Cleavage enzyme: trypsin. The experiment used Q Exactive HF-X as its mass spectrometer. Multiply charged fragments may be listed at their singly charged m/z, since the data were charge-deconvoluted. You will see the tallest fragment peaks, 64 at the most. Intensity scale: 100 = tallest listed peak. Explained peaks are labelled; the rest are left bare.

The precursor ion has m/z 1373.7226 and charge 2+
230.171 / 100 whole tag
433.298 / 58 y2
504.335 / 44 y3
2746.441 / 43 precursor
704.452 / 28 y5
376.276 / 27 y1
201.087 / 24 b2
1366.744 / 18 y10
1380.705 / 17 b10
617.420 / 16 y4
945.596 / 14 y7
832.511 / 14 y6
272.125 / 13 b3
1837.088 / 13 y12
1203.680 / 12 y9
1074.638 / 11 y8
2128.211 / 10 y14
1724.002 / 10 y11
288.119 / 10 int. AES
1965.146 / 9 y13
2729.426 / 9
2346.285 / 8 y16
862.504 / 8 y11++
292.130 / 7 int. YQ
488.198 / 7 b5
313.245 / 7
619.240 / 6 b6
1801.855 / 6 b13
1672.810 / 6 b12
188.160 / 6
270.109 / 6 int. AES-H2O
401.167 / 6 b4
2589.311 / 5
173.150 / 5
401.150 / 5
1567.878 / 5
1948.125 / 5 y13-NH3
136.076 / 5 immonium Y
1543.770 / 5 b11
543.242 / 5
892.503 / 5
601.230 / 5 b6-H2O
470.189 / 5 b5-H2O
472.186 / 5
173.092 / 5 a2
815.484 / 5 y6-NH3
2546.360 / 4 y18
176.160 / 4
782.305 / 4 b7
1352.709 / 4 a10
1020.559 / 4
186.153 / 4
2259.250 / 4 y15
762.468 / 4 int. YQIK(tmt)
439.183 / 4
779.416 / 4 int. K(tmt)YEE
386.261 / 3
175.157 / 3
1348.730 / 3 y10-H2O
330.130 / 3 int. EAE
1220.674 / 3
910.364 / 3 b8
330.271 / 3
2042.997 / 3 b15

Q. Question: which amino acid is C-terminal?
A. It is lysine (K).

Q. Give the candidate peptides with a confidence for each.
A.
1) AEAESMYQIK(tmt)YEELQSLAGK(tmt): 99%

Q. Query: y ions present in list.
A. y1, y2, y3, y4, y5, y6, y7, y8, y9, y10, y11, y12, y13, y14, y15, y16 and y18.

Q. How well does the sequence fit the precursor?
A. The error is +0.2 ppm, given a calculated m/z of 1373.7223.

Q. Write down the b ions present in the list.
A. b2, b3, b4, b5, b6, b7, b8, b10, b11, b12, b13 and b15.

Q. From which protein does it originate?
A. Keratin, type II cytoskeletal 8 (KRT8, P05787), residues 276 to 295.